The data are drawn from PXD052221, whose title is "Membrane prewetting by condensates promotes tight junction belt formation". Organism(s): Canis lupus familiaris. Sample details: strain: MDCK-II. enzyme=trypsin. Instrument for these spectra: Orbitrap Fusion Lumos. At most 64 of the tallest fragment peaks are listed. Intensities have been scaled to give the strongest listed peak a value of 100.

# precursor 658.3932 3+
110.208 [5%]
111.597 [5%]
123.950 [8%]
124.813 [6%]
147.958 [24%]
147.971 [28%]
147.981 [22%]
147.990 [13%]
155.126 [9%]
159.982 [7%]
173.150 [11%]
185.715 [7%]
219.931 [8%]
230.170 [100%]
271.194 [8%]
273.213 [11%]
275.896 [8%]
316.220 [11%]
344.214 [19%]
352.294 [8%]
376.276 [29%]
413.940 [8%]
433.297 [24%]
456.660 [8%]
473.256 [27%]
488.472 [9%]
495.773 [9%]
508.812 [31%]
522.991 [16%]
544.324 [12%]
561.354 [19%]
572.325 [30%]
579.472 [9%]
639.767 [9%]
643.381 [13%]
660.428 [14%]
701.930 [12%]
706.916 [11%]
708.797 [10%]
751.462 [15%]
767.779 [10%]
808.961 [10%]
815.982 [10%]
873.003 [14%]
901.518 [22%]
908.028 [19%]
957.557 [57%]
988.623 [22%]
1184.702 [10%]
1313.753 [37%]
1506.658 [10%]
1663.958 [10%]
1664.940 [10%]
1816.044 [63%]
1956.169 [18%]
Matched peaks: {"230.170": "cleaved tag", "316.220": "a1", "344.214": "b1", "376.276": "y1", "433.297": "y2", "473.256": "b2", "508.812": "b5^2", "544.324": "a3", "561.354": "y3", "572.325": "b3", "660.428": "y4", "706.916": "b9^2", "957.557": "y7", "1184.702": "b7", "1313.753": "b8"}
Matches: {"[+229.1629]-NEVSK[+229.1629]PAEVQGK[+229.1629]": 0.99}
PTMs: a TMT 6/10/11-plex tag on the N-terminus, a TMT 6/10/11-plex tag on K5 and a TMT 6/10/11-plex tag on K12 | Chemical formula: C78[13C]12H152N19[15N]3O26 | Theoretical neutral mass: 1972.1562 Da | Intensity explained: 45% | Bond coverage: 9 of 11 | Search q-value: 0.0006 | Source protein: Protein salvador homolog 1 (SAV1, A0A8C0MIA2) | Location: 9-20 | Species: Canis lupus | Precursor neutral mass: 1972.158 Da | Stretches of unproven order: S4-K5, P6-A7